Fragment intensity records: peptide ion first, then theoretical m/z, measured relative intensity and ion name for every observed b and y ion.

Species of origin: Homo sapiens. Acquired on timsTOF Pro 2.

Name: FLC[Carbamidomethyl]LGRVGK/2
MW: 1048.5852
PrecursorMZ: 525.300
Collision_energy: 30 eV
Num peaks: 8
421.190 20 b3
459.304 21 y4
516.325 5 y5
534.274 22 b4
591.296 32 b5
629.409 39 y6
789.440 100 y7
902.524 24 y8

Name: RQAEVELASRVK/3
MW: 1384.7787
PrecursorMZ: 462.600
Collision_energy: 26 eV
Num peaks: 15
337.221 29 y6^2
356.204 31 b3
357.182 31 b6^2
402.282 19 y3
485.247 100 b4
489.314 31 y4
560.352 59 y5
570.810 33 b10^2
584.315 29 b5
620.344 23 b11^2
673.436 60 y6
713.358 33 b6
802.478 27 y7
826.442 22 b7
901.547 8 y8

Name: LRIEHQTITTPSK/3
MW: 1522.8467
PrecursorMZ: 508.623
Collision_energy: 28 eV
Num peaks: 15
331.198 46 y3
383.277 36 b3
389.222 75 b6^2
432.245 34 y4
439.746 100 b7^2
496.288 55 b8^2
512.319 41 b4
533.293 30 y5
597.336 40 b10^2
646.377 52 y6
649.378 22 b5
705.889 15 y12^2
747.425 32 y7
875.483 20 y8
1193.664 18 b10

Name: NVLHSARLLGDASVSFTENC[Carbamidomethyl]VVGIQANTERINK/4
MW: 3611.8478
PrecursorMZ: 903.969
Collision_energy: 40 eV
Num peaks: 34
327.203 68 b3
389.720 52 b7^2
437.741 39 y7^2
464.262 52 b4
502.804 62 b9^2
551.294 31 b5
588.828 51 b11^2
593.831 56 y10^2
622.331 11 b6
622.341 52 y11^2
624.346 59 b12^2
667.862 47 b13^2
671.875 100 y12^2
717.397 59 b14^2
760.913 46 b15^2
834.447 36 b16^2
858.447 52 y15^2
884.971 41 b17^2
922.968 18 y16^2
945.511 52 y8
973.492 75 y17^2
1047.026 45 y18^2
1073.570 26 y9
1090.542 53 y19^2
1140.076 31 y20^2
1176.648 32 b11
1183.592 68 y21^2
1186.654 27 y10
1214.108 40 b23^2
1247.686 28 b12
1270.650 13 b24^2
1305.135 41 y24^2
1334.679 14 b25^2
1370.198 39 b26^2

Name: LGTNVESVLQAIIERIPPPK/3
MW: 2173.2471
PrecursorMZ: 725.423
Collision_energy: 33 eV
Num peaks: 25
341.218 45 y3
438.271 20 y4
485.272 60 b5
531.837 62 y9^2
567.356 67 y10^2
614.314 40 b6
631.385 54 y11^2
687.927 59 y12^2
701.346 39 b7
707.456 28 y6
737.461 49 y13^2
780.977 54 y14^2
800.415 39 b8
845.499 90 y15^2
868.999 53 b16^2
895.033 45 y16^2
913.499 42 b9
949.583 12 y8
952.054 84 y17^2
1002.578 30 y18^2
1031.089 56 y19^2
1062.667 100 y9
1133.704 29 y10
1225.679 45 b12
1374.847 27 y12